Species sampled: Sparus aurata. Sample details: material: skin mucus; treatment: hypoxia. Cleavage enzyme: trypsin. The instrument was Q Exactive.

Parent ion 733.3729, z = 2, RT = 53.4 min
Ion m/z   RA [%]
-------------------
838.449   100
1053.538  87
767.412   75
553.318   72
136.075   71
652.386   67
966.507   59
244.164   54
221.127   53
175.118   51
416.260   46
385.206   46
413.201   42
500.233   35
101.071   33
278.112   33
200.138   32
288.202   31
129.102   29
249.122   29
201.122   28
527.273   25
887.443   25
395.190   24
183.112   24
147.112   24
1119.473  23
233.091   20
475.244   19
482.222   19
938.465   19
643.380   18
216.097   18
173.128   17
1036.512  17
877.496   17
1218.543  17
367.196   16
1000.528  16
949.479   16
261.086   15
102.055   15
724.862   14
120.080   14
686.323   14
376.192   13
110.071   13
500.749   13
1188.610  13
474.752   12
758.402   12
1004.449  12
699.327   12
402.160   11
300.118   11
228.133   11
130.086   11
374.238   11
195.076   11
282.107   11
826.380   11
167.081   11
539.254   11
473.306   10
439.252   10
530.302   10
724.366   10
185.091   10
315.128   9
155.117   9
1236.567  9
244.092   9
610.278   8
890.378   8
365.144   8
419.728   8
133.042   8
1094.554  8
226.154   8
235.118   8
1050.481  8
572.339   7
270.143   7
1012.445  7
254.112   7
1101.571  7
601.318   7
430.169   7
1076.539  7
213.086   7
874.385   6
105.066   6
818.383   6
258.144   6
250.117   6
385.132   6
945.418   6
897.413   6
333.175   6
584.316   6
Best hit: [-17.0265]-QTSLSQADVHQIR (confidence 99%)
Mods: cyclisation to pyroglutamate on the N-terminus
Molecular formula: C61H100N20O22
Theoretical neutral mass: 1464.7321 Da
Mass error: -0.6 ppm
Explained intensity: 55%
Bonds covered: 11 of 12
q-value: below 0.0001
Protein match: Envoplakin-like (LOC115575925, A0A671TZM8)
Taxon: Sparus aurata
Measured neutral mass: 1464.731 Da
Order not fixed by the main ion series: Q1-T2
Annotation:
y1+	175.12
y2+	288.20
y3+	416.26
y4+	553.32
y5+	652.39
y6+	767.41
y7+	838.45
y7++	419.73
y8+	966.51
y9+	1053.54
y9++	527.27
b2+	213.09
b3+	300.12
b4+	413.20
b5+	500.23
b7+	699.33
b10+	1050.48
y8-NH3+	949.48
y8-H2O++	474.75
y8-NH3++	475.24
y9-NH3+	1036.51
b2-H2O+	195.08
b3-H2O+	282.11
b4-H2O+	395.19
b5-H2O+	482.22
b6-H2O+	610.28
a2+	185.09
a4+	385.21
parent-H2O++	724.37
parent-NH3++	724.86
int. SL-CO	173.13
int. SL-H2O	183.11
int. SL	201.12
int. SQ	216.10
int. QAD	315.13
int. SQAD	402.16
imm Q	101.07
imm H	110.07